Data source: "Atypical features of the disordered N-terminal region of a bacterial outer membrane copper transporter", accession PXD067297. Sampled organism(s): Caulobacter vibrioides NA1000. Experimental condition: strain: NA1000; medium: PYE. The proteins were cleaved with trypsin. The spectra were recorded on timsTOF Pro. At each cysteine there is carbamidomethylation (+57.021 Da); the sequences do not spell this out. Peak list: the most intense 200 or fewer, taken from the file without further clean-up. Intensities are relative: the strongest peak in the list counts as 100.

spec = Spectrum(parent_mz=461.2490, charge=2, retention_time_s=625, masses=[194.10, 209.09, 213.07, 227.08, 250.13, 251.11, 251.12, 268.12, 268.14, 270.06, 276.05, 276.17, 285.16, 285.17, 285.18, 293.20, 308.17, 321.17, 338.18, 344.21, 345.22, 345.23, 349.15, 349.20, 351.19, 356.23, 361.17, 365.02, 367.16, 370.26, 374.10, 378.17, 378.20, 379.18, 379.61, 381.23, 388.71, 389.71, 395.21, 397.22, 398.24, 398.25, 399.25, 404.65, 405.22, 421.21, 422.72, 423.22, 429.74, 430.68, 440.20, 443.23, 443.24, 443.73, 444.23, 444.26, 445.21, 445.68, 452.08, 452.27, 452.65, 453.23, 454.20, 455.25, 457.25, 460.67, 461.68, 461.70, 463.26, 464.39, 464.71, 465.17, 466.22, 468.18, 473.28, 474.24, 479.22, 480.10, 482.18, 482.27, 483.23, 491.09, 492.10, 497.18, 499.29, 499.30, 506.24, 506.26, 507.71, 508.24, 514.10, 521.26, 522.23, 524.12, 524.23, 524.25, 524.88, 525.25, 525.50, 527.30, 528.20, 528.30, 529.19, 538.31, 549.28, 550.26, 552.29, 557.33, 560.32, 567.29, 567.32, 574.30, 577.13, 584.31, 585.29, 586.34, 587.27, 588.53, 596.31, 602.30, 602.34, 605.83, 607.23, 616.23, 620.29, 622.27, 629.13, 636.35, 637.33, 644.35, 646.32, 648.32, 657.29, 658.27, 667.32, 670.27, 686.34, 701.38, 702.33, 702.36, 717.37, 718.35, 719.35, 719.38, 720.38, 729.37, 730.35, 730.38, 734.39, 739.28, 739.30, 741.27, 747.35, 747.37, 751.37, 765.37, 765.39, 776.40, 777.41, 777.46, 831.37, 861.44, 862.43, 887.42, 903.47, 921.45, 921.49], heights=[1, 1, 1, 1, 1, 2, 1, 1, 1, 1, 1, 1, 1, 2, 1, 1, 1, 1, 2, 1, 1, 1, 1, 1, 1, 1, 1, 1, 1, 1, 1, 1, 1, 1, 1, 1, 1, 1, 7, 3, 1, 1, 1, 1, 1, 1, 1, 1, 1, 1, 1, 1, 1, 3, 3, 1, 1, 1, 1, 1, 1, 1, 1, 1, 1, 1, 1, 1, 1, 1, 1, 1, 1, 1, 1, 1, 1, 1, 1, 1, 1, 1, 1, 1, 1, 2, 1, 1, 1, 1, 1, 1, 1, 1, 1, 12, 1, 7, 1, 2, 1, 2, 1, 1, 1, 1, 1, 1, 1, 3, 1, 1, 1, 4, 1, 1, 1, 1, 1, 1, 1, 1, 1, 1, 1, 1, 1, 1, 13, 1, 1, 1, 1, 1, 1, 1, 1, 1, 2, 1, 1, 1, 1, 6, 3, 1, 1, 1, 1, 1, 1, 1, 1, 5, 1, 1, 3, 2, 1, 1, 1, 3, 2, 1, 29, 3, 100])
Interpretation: QRIEGYR
Estimated confidence: 0.99
Mass error: +0.7 ppm | Intensity explained: 56% | Protein's organism: Caulobacter vibrioides | Observed mass: 920.483 Da | Residues the ladder does not order: none
Assignments:
* 338.18 = y2+
* 395.21 = y3+
* 524.25 = y4+
* 637.33 = y5+
* 397.22 = y6++
* 285.17 = b2+
* 398.25 = b3+
* 527.30 = b4+
* 584.31 = b5+
* 747.37 = b6+
* 506.24 = y4-H2O+
* 776.40 = y6-NH3+
* 388.71 = y6-NH3++
* 268.14 = b2-NH3+
* 567.29 = b5-NH3+
* 729.37 = b6-H2O+
* 730.35 = b6-NH3+
* 370.26 = a3+
* 719.38 = a6+
* 921.49 = precursor+
* 525.25 = y4+ isotope
* 720.38 = a6+ isotope
* 777.41 = y6-NH3+ isotope